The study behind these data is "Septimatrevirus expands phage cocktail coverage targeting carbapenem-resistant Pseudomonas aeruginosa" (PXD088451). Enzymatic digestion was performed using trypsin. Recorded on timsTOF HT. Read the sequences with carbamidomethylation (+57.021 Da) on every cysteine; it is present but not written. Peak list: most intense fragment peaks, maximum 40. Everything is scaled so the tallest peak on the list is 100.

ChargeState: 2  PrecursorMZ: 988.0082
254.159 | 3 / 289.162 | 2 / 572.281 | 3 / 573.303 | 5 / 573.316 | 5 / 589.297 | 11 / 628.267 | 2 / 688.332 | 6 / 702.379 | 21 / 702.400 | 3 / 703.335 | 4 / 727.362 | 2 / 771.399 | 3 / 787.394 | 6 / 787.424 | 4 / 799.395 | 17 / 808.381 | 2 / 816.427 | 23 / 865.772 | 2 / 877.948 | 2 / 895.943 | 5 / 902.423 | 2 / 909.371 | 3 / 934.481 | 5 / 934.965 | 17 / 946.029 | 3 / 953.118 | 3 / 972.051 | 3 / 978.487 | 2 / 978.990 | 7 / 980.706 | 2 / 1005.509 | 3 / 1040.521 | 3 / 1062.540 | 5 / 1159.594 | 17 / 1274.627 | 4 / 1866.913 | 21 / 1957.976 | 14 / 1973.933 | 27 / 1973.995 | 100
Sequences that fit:
* LAFQELNPGAFVDGNINR 0.99
Mass error: +3.0 ppm | Neutral mass: 1974.002 Da | Stretches of unproven order: L1-A2, F3-E5, G14-I16, N17-R18
Fragment assignments: y2 = 289.162 | y5 = 573.316 | y6 = 688.332 | y7 = 787.394 | y8 = 934.481 | y9 = 1005.509 | y10 = 1062.540 | y11 = 1159.594 | y16++ = 895.943 | b5 = 589.297 | b6 = 702.379 | b7 = 816.427 | b5-NH3 = 572.281 | b7-NH3 = 799.395 | precursor-H2O++ = 978.990